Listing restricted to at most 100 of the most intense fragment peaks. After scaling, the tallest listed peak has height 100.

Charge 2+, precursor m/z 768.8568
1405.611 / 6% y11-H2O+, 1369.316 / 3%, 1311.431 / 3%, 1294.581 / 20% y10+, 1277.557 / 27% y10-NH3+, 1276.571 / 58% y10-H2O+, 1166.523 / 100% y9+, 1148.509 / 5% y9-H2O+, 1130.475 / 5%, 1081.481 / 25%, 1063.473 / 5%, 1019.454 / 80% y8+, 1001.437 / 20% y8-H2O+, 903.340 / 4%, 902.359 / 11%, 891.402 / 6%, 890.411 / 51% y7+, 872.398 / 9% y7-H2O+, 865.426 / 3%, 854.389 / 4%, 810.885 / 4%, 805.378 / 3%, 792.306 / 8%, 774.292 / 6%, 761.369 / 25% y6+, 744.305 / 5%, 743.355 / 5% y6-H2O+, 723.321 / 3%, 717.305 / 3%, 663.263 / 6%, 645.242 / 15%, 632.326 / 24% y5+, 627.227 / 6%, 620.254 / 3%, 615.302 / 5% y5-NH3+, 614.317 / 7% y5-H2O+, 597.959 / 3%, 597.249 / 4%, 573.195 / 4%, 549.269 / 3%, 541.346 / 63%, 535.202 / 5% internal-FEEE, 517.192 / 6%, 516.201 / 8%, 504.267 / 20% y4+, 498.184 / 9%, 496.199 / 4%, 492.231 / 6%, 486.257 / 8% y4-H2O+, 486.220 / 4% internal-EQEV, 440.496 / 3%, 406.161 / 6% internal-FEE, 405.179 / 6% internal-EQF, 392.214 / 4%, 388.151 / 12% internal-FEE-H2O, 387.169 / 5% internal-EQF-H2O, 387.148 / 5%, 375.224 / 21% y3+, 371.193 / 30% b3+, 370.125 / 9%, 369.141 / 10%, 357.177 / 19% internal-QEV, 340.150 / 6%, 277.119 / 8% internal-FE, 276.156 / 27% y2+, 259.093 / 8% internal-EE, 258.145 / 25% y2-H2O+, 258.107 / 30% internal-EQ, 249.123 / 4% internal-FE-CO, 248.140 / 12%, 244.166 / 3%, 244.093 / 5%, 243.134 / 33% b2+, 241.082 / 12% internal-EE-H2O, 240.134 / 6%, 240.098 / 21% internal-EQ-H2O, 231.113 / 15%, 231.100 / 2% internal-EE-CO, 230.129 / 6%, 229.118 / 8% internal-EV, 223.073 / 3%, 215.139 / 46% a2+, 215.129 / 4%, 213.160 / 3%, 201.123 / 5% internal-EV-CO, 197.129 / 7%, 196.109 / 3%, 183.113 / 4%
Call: LEQFEEEQEVEK - very high
Mods: none
Molecular formula: C66H101N15O27
Intensity explained: 70%
Cleavages seen: 9 of 11
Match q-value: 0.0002
Order not fixed by the main ion series: L1-E2, E11-K12

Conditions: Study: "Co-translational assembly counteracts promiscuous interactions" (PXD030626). The sample was obtained from Saccharomyces cerevisiae. Recorded for this sample: material: affinity pull-down eluate. The enzyme used for digestion was trypsin. MS used: Orbitrap Fusion Lumos. Fragment m/z values are singly charged equivalents where a charge could be assigned, and as recorded otherwise.